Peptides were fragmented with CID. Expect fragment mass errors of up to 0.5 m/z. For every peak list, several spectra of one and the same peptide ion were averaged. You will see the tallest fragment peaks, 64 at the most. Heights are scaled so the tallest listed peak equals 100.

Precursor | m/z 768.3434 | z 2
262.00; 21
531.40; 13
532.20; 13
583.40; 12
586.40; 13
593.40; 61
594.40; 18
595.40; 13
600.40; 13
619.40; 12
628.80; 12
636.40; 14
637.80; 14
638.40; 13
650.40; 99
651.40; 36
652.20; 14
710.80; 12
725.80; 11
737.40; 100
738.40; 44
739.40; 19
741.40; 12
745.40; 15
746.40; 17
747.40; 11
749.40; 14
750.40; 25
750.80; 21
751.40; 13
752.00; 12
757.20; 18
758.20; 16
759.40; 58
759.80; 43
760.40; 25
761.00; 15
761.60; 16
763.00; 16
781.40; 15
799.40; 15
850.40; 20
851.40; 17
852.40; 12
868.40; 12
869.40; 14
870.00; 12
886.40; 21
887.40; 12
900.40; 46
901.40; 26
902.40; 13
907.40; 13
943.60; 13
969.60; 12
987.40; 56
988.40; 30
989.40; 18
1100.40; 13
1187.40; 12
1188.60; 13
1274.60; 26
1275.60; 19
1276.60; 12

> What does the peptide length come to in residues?
The peptide has 14 residues.

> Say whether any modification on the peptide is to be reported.
Modified: yes (oxidation on M12).

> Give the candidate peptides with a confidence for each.
- NFSSLSYSGPSM[Oxidation]SR | secure

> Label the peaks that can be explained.
262.00 -> b2 or y2, 532.20 -> b5-17, 593.40 -> y5, 636.40 -> b6, 637.80 -> y12^2, 650.40 -> y6, 651.40 -> y6 isotope, 737.40 -> y7, 738.40 -> y7 isotope, 759.40 -> prec-18^2, 781.40 -> b7-18, 799.40 -> b7, 868.40 -> b8-18, 869.40 -> b8-17, 886.40 -> b8, 887.40 -> b8 isotope, 900.40 -> y8, 901.40 -> y8 isotope, 987.40 -> y9, 988.40 -> y9 isotope, 1100.40 -> y10, 1274.60 -> y12 or b12

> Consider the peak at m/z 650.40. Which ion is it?
m/z 650.40 is identified as y6, representing the last 6 residues (GPSMSR), charge 1+.

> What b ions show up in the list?
b6, b7 and b8.

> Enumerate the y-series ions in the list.
y5, y6, y7, y8, y9, y10 and y12.